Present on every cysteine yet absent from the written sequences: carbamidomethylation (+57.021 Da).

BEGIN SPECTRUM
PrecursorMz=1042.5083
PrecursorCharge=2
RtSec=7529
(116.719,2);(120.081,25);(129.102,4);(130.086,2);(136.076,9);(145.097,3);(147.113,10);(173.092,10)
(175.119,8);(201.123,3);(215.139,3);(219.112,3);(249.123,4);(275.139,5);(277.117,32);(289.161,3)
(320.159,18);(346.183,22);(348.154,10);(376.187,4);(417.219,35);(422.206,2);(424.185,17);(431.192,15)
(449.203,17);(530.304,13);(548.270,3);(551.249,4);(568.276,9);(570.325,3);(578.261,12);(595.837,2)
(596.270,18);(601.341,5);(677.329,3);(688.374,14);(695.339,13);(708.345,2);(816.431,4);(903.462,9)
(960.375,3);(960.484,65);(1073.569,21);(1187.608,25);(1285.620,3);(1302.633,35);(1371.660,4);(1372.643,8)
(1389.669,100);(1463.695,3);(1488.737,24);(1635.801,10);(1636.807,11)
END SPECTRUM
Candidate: TAFEFVSDNIGSQSAIAGGGR
Confidence in the match: very strong, 99%
Modified residues: none
Elemental formula: C89H138N26O32
Precursor error: +2.4 ppm
Explained intensity: 91%
Bonds covered: 18 of 20
Neutral mass: 2083.002 Da
Order not fixed by the main ion series: T1-A2
Explained peaks: 120.081 (immonium F); 145.097 (a2+); 173.092 (b2+); 175.119 (y1+); 219.112 (internal AF); 249.123 (internal FE-CO); 277.117 (internal FE); 289.161 (y3+); 320.159 (b3+); 346.183 (y4+); 348.154 (internal AFE); 376.187 (internal EFV); 417.219 (y5+); 424.185 (internal FEF); 431.192 (b4-H2O+); 449.203 (b4+); 530.304 (y6+); 568.276 (a5+); 578.261 (b5-H2O+); 596.270 (b5+); 601.341 (y7+); 677.329 (b6-H2O+); 688.374 (y8+); 695.339 (b6+); 816.431 (y9+); 903.462 (y10+); 960.484 (y11+); 1073.569 (y12+); 1187.608 (y13+); 1285.620 (y14-NH3+); 1302.633 (y14+); 1371.660 (y15-H2O+); 1372.643 (y15-NH3+); 1389.669 (y15+); 1488.737 (y16+); 1635.801 (y17+); 1636.807 (y17+ 13C)

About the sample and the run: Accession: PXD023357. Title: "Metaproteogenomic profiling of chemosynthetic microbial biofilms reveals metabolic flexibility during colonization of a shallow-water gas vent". The peptides result from digestion with trypsin.